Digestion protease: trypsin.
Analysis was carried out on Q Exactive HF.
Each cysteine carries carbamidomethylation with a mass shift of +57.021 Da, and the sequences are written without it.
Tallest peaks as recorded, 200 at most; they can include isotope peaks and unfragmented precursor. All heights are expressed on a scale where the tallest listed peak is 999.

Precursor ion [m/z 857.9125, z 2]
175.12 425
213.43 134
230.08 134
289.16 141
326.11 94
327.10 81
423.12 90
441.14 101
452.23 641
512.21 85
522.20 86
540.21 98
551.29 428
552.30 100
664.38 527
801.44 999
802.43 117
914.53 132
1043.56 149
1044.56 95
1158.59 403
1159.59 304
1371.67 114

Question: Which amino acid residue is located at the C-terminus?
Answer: R, that is, arginine.

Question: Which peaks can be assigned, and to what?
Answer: 175.12 y1, 289.16 y2, 452.23 y3, 551.29 y4, 664.38 y5, 801.44 y6, 914.53 y7, 1043.56 y8, 1158.59 y9, 230.08 b3, 326.11 b4-H2O, 327.10 b4-NH3, 441.14 b6-NH3, 540.21 b7-NH3, 552.30 y4 isotope, 1044.56 y8 isotope, 1159.59 y9 isotope

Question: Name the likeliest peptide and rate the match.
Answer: GGDNGGVDEIHLVYNR
Probability: 0.99
Next best: none close

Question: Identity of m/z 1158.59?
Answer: m/z 1158.59 is identified as y9, representing the last 9 residues (DEIHLVYNR), charge 1+.

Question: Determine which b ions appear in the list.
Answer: b3.

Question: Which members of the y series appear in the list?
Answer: y1, y2, y3, y4, y5, y6, y7, y8 and y9.